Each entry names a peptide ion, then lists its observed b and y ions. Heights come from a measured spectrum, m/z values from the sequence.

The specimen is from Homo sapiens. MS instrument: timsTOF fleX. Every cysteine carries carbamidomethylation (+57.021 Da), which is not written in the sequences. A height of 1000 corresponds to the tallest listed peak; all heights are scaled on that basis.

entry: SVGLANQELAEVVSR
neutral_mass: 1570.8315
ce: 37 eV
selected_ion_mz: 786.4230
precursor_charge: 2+
peak_mz: [902.494, 912.479, 983.516, 1030.553, 1112.558, 1144.596, 1215.633]
I: [471, 317, 1000, 293, 187, 309, 187]
assignment: ["y8", "b9", "b10", "y9", "b11", "y10", "y11"]

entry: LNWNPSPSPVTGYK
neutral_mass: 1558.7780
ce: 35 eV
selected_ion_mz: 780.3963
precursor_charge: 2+
peak_mz: [896.426, 935.483, 1032.536, 1092.547, 1146.579, 1413.680]
I: [509, 463, 1000, 296, 259, 102]
assignment: ["b8", "y9", "y10", "b10", "y11", "b13"]

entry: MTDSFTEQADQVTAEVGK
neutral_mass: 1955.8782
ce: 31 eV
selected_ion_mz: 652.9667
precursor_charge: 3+
peak_mz: [831.457, 940.372, 946.484, 1011.409, 1017.521, 1126.436, 1145.580]
I: [262, 929, 1000, 881, 310, 500, 238]
assignment: ["y8", "b8", "y9", "b9", "y10", "b10", "y11"]

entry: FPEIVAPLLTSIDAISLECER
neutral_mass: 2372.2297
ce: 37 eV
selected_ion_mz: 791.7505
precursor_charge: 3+
peak_mz: [793.351, 867.497, 906.435, 977.472, 980.582, 1081.629, 1092.499, 1205.583]
I: [228, 130, 250, 522, 598, 1000, 663, 293]
assignment: ["y6", "b8", "y7", "y8", "b9", "b10", "y9", "y10"]

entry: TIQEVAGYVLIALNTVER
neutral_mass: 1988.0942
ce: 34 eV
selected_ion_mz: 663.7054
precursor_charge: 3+
peak_mz: [802.442, 862.430, 915.526, 961.499, 1028.610, 1127.678]
I: [1000, 684, 291, 620, 747, 583]
assignment: ["y7", "b8", "y8", "b9", "y9", "y10"]

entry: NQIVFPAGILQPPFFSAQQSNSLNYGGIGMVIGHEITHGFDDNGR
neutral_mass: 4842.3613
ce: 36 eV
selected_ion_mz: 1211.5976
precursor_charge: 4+
peak_mz: [699.313, 827.441, 940.525, 1053.609, 1123.026, 1181.668]
I: [508, 186, 763, 559, 1000, 186]
assignment: ["y12²⁺", "b8", "b9", "b10", "y21²⁺", "b11"]

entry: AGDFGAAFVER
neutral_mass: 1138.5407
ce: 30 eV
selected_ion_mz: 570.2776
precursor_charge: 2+
peak_mz: [621.336, 749.394, 896.462, 1011.489, 1068.511]
I: [162, 397, 1000, 603, 162]
assignment: ["y5", "y7", "y8", "y9", "y10"]

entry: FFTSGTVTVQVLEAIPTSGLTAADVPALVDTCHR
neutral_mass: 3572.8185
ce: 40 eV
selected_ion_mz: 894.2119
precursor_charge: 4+
peak_mz: [641.293, 677.333, 688.283, 787.352, 841.409, 891.944, 900.436, 940.477, 942.468, 971.473, 990.994, 1047.536, 1068.526, 1068.536, 1083.055, 1147.576, 1167.604]
I: [350, 82, 179, 82, 125, 158, 128, 61, 195, 143, 1000, 155, 216, 225, 97, 264, 64]
assignment: ["b6", "y12²⁺", "y5", "y6", "b8", "y17²⁺", "y7", "b9", "y18²⁺", "y8", "y19²⁺", "y20²⁺", "y9", "b10", "y21²⁺", "y22²⁺", "b11"]

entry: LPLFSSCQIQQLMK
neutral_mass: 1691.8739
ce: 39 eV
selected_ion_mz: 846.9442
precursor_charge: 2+
peak_mz: [888.497, 933.450, 1046.534, 1048.528, 1135.560]
I: [290, 631, 447, 816, 1000]
assignment: ["y7", "b8", "b9", "y8", "y9"]

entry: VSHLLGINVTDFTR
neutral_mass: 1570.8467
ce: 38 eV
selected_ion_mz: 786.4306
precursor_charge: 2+
peak_mz: [852.421, 933.552, 965.505, 1022.527, 1135.611]
I: [835, 139, 1000, 987, 544]
assignment: ["y7", "b9", "y8", "y9", "y10"]